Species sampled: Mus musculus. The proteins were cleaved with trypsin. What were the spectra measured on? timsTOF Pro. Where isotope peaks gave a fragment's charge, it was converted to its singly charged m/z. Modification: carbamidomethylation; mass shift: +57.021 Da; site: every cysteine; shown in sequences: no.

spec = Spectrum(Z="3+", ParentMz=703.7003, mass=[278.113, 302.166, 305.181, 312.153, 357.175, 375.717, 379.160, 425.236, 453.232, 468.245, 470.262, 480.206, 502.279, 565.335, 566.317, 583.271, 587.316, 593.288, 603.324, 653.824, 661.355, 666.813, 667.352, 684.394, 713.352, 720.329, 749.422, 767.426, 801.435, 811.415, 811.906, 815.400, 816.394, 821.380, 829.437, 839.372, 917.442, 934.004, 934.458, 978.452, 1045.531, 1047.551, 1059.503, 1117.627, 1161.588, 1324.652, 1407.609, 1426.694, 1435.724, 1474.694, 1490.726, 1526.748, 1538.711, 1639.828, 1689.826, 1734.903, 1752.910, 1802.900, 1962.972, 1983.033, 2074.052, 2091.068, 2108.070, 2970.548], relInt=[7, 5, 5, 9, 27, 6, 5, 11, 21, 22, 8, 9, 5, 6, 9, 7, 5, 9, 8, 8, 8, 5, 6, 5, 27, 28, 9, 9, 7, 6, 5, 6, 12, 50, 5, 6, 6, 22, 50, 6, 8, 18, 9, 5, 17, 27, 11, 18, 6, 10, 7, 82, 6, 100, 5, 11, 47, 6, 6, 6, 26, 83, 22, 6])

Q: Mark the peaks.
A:
278.113	int. YN
305.181	y3+
357.175	b3+
379.160	int. TYN
453.232	b4-NH3+
468.245	y4+
470.262	b4+
480.206	int. TTYN
565.335	b5-H2O+
566.317	b5-NH3+
583.271	y5+
653.824	y11-H2O++
684.394	b6+
713.352	y12++
720.329	y6+
767.426	b7-H2O+
811.415	y14-H2O++
811.906	y14-NH3++
821.380	y7+
917.442	y8-NH3+
934.458	y8+
1047.551	y9+
1161.588	y10+
1324.652	y11+
1526.748	y13+
1639.828	y14+
1734.903	y15-H2O+
1752.910	y15+
1962.972	b17+

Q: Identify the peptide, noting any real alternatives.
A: QDIILTTYNILTHDYGTK (prob. 0.99)

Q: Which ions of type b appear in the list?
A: b3, b4, b6 and b17.